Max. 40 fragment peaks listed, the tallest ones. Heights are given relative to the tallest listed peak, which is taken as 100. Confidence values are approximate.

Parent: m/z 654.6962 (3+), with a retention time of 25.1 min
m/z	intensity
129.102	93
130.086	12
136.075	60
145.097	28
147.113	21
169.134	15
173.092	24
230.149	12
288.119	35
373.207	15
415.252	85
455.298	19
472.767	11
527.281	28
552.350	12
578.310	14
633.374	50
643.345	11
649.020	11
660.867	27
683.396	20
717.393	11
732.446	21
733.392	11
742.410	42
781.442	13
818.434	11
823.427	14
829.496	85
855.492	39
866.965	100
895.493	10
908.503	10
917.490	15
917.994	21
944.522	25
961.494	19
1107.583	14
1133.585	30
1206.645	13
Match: TADLKGGVLYDPVGKAVMK, probability 0.99
PTMs: none | Theoretical neutral mass: 1961.0656 Da | Mass error: +0.6 ppm | Bond coverage: 12 of 18 | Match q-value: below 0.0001 | Protein match: Methylmalonyl-CoA mutase (Amuc_1984, B2UNS9) | Protein positions: 174-192 | Precursor neutral mass: 1961.067 Da
Interpreted peaks:
129.102	93	y1-H2O
130.086	12	y1-NH3
136.075	60	imm Y
145.097	28	a2
147.113	21	y1
169.134	15	n/a
173.092	24	b2
230.149	12	n/a
288.119	35	b3
373.207	15	n/a
415.252	85	y8++
455.298	19	n/a
472.767	11	y9++
527.281	28	n/a
552.350	12	int. PVGKAV
578.310	14	n/a
633.374	50	y6
643.345	11	b7
649.020	11	parent-NH3+++
660.867	27	n/a
683.396	20	n/a
717.393	11	y14++
732.446	21	y7
733.392	11	n/a
742.410	42	b8
781.442	13	y15++
818.434	11	n/a
823.427	14	n/a
829.496	85	y8
855.492	39	b9
866.965	100	n/a
895.493	10	y17++
908.503	10	n/a
917.490	15	n/a
917.994	21	n/a
944.522	25	y9
961.494	19	n/a
1107.583	14	y10
1133.585	30	b11
1206.645	13	n/a

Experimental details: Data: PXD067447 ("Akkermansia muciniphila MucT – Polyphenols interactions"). The origin of the sample is Akkermansia muciniphila ATCC BAA-835. Recorded for this sample: strain: MucT (ATCC BAA-835); material: cells; medium: basal medium; treatment: vehicle control; time: 21 h. The digesting enzyme was trypsin. Fragmentation was carried out by HCD, with Orbitrap Exploris 480 as the instrument.